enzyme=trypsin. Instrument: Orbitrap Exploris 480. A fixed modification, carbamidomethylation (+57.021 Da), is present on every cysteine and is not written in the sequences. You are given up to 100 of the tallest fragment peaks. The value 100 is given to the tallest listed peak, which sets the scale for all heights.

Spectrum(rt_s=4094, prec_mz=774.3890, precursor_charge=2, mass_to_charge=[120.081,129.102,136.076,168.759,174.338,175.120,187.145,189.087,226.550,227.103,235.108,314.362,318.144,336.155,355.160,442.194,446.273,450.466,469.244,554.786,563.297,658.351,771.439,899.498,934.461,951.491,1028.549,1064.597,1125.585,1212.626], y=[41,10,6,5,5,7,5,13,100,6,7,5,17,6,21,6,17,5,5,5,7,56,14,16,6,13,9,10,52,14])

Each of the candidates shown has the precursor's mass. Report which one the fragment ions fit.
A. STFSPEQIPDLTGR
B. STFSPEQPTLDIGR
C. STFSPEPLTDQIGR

(A)

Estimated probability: 99%
Peak annotations:
mz,ion
120.081,immonium F
175.120,y1
189.087,b2
227.103,internal PE
235.108,internal FS
318.144,b3-H2O
336.155,b3
355.160,internal PEQ
442.194,internal SPEQ
446.273,y4
554.786,y10-NH3++
563.297,y10++
658.351,y6
771.439,y7
899.498,y8
1028.549,y9
1125.585,y10
1212.626,y11